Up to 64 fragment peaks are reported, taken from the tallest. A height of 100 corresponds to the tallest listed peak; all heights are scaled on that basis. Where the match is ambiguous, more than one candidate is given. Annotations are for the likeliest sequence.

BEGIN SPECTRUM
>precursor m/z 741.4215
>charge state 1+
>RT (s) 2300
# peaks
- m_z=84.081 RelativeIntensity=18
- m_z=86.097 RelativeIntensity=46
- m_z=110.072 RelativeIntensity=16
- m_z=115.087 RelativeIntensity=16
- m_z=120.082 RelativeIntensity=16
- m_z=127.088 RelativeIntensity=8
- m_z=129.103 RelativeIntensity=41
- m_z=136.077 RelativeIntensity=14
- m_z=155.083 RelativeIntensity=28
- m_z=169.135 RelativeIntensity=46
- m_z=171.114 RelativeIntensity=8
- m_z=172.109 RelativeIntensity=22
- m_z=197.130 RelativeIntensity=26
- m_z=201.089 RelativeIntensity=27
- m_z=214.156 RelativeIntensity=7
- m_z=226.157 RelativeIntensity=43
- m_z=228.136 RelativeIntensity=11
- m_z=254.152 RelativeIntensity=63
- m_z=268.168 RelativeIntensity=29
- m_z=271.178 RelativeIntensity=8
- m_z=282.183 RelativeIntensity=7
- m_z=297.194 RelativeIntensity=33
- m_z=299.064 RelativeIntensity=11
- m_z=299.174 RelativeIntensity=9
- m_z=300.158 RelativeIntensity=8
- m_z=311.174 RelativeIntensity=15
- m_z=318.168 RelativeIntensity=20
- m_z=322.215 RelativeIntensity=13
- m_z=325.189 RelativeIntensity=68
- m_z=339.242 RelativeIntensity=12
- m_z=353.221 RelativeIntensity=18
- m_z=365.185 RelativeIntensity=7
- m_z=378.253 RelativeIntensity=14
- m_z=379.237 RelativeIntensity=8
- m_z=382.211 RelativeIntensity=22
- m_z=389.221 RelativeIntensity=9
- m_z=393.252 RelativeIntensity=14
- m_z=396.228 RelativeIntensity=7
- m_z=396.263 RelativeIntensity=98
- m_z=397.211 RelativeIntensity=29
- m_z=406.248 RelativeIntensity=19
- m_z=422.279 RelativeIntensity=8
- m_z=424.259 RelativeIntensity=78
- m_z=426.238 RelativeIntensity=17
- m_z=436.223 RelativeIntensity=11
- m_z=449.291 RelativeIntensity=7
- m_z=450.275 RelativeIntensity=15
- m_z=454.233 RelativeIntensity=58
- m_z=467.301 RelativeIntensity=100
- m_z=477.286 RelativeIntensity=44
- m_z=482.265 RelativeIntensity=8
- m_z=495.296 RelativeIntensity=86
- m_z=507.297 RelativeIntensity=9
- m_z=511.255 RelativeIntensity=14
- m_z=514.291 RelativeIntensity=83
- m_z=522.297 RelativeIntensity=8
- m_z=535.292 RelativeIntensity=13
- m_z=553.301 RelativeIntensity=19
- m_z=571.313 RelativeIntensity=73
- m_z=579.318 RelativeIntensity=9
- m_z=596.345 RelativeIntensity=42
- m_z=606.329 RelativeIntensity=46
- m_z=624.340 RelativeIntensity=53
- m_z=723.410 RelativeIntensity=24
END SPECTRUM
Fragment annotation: 318.168 (y3) | 514.291 (y5) | 571.313 (y6) | 171.114 (b2) | 228.136 (b3) | 325.189 (b4) | 424.259 (b5) | 495.296 (b6) | 624.340 (b7) | 300.158 (y3-H2O) | 553.301 (y6-H2O) | 406.248 (b5-H2O) | 477.286 (b6-H2O) | 606.329 (b7-H2O) | 297.194 (a4) | 396.263 (a5) | 467.301 (a6) | 596.345 (a7) | 723.410 (precursor-H2O) | 254.152 (internal GPV) | 268.168 (internal LGP) | 397.211 (internal PVAE) | 86.097 (Imm-L/I)
Best match: GLGPVAEV, probability 99%
Modified residues: none; Formula: C33H56N8O11; Mass error: +9.9 ppm; Bonds covered: 6 of 7; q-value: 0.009; Protein's organism: Homo sapiens

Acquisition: The origin of the sample is Homo sapiens. Experimental condition: strain: Karpas-1106P; material: cells (cell line); health: primary mediastinal large B-cell lymphoma; extract: HLA class-I bound peptides (W6/32 immunopurification). No protease step here; the peptides were measured undigested. Acquired on Q Exactive with HCD.